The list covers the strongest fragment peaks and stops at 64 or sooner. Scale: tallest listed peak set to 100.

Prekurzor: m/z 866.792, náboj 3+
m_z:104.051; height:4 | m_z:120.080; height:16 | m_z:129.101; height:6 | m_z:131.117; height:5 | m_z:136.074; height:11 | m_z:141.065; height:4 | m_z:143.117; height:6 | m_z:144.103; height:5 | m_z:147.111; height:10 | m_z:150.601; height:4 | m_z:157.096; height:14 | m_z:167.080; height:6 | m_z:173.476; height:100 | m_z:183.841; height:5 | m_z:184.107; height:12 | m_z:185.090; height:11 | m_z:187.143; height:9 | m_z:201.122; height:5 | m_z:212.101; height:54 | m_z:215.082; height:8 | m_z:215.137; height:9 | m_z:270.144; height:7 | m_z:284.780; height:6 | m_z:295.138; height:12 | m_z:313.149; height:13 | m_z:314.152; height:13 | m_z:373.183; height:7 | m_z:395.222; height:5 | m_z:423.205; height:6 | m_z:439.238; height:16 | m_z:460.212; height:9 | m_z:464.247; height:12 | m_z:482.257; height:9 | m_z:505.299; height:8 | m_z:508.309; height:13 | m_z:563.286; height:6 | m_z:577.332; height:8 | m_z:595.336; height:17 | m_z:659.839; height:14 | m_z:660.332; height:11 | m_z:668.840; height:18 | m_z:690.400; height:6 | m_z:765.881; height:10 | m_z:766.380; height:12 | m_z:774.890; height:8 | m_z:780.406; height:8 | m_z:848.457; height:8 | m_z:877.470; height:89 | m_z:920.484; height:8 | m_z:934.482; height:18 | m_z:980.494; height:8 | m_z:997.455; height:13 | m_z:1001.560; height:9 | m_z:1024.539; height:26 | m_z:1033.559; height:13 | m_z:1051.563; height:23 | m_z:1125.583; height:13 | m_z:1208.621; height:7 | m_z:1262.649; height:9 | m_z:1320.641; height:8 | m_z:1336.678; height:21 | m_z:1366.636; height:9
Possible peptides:
1. SPPSLISLAGGAPNPNTFPFQSASIK | 90%
PTMs: none; Chemical formula: C118H184N30O36; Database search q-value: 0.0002; Precursor neutral mass: 2597.354 Da; Order taken from the database: S1-P2, P3-L5, S7-A12, P13-N14, P15-N16, F20-Q21, S22-I25
What each peak is:
m_z:104.051; height:4; assignment:none | m_z:120.080; height:16; assignment:imm(F) | m_z:129.101; height:6; assignment:y1-18 | m_z:131.117; height:5; assignment:none | m_z:136.074; height:11; assignment:none | m_z:141.065; height:4; assignment:none | m_z:143.117; height:6; assignment:none | m_z:144.103; height:5; assignment:none | m_z:147.111; height:10; assignment:y1 | m_z:150.601; height:4; assignment:none | m_z:157.096; height:14; assignment:a2 | m_z:167.080; height:6; assignment:b2-18 | m_z:173.476; height:100; assignment:none | m_z:183.841; height:5; assignment:none | m_z:184.107; height:12; assignment:PN-28 internal | m_z:185.090; height:11; assignment:b2 | m_z:187.143; height:9; assignment:none | m_z:201.122; height:5; assignment:y4-17(2+) | m_z:212.101; height:54; assignment:PN internal | m_z:215.082; height:8; assignment:none | m_z:215.137; height:9; assignment:none | m_z:270.144; height:7; assignment:none | m_z:284.780; height:6; assignment:none | m_z:295.138; height:12; assignment:PNT-18 internal | m_z:313.149; height:13; assignment:PNT internal | m_z:314.152; height:13; assignment:none | m_z:373.183; height:7; assignment:PFQ internal | m_z:395.222; height:5; assignment:PPSL internal | m_z:423.205; height:6; assignment:none | m_z:439.238; height:16; assignment:y8(2+) | m_z:460.212; height:9; assignment:PNTF internal | m_z:464.247; height:12; assignment:b5-18 | m_z:482.257; height:9; assignment:b5 | m_z:505.299; height:8; assignment:y5 | m_z:508.309; height:13; assignment:PPSLI internal | m_z:563.286; height:6; assignment:y10(2+) | m_z:577.332; height:8; assignment:b6-18 | m_z:595.336; height:17; assignment:b6 | m_z:659.839; height:14; assignment:y12-18(2+) | m_z:660.332; height:11; assignment:y12-17(2+) | m_z:668.840; height:18; assignment:y12(2+) | m_z:690.400; height:6; assignment:none | m_z:765.881; height:10; assignment:y14-17(2+) | m_z:766.380; height:12; assignment:y14-17(2+) M+1 | m_z:774.890; height:8; assignment:none | m_z:780.406; height:8; assignment:y7 | m_z:848.457; height:8; assignment:none | m_z:877.470; height:89; assignment:y8 | m_z:920.484; height:8; assignment:none | m_z:934.482; height:18; assignment:none | m_z:980.494; height:8; assignment:none | m_z:997.455; height:13; assignment:none | m_z:1001.560; height:9; assignment:none | m_z:1024.539; height:26; assignment:y9 | m_z:1033.559; height:13; assignment:b12-18 | m_z:1051.563; height:23; assignment:b12 | m_z:1125.583; height:13; assignment:y10 | m_z:1208.621; height:7; assignment:none | m_z:1262.649; height:9; assignment:b14 | m_z:1320.641; height:8; assignment:none | m_z:1336.678; height:21; assignment:y12 | m_z:1366.636; height:9; assignment:none

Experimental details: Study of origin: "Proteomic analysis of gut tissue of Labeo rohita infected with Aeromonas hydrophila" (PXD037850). Source organism: Labeo rohita. Enzyme used for proteolysis: trypsin. Peptides were fragmented with HCD and the spectra were recorded on Orbitrap Fusion.